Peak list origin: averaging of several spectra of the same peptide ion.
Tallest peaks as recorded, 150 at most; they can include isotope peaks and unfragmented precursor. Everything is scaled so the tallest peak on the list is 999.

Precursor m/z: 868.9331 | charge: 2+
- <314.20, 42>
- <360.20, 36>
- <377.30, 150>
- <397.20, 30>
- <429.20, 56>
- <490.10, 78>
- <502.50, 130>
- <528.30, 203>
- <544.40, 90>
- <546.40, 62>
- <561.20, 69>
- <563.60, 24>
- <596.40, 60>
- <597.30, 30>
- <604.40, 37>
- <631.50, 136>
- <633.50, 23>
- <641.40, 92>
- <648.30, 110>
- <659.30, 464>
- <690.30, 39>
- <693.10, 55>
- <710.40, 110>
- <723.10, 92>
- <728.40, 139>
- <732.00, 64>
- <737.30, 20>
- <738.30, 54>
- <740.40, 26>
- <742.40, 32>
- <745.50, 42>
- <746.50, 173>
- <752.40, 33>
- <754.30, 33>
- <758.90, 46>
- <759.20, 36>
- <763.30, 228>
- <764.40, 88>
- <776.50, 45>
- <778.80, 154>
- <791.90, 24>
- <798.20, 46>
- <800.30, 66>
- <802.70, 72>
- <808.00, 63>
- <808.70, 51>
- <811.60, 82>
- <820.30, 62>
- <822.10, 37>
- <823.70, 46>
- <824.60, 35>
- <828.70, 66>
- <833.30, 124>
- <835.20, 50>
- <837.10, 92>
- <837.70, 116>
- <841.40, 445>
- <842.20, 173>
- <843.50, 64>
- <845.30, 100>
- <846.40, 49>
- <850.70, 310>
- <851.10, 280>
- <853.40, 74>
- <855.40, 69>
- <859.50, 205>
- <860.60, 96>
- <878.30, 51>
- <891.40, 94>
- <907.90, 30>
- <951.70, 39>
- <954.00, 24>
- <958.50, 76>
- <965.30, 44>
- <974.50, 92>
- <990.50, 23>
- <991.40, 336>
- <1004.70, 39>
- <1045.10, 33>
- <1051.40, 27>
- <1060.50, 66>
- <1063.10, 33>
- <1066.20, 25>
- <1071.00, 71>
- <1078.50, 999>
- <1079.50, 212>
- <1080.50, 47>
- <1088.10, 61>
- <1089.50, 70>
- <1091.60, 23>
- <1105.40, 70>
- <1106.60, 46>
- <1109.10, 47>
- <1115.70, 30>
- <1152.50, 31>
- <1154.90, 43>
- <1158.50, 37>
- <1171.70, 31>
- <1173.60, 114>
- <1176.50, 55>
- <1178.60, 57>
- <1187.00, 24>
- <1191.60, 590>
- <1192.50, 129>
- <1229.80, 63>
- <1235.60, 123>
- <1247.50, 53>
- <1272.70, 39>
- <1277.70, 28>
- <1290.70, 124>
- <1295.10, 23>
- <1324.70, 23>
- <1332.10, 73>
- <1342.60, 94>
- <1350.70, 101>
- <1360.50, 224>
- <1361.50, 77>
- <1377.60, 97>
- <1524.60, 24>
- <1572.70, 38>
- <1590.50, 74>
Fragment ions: 377.30 y3, 429.20 b4-H2O, 528.30 b5-H2O, 544.40 y5-NH3, 546.40 b5, 561.20 y5, 631.50 a6 or y6-NH3, 641.40 b6-H2O, 648.30 y6, 659.30 b6, 728.40 b7-H2O, 746.50 b7, 763.30 y7, 764.40 y7 iso1, 811.60 y15^2, 841.40 b8-H2O, 859.50 b8, 860.60 b8 iso1, 878.30 y8, 974.50 b9, 991.40 y9, 1060.50 y10-H2O, 1078.50 y10, 1079.50 y10 iso1, 1089.50 b10, 1158.50 b11-H2O, 1173.60 y11-H2O, 1176.50 b11, 1191.60 y11, 1192.50 y11 iso1, 1247.50 b12, 1272.70 y12-H2O, 1290.70 y12, 1342.60 b13-H2O, 1360.50 b13, 1361.50 b13 iso1, 1377.60 y13, 1572.70 b15-H2O
Candidate peptides:
1. DPFSVLSIDDSALTEK	confident
Modifications: none
Share of listed intensity explained: 56%
Backbone bonds with an ion: 12 of 15
Protein: E3 ubiquitin-protein ligase brl2 (brl2, O74563)

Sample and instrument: Sample origin: Schizosaccharomyces pombe. MS/MS fragmentation: CID. Fragment tolerance: 0.5 m/z.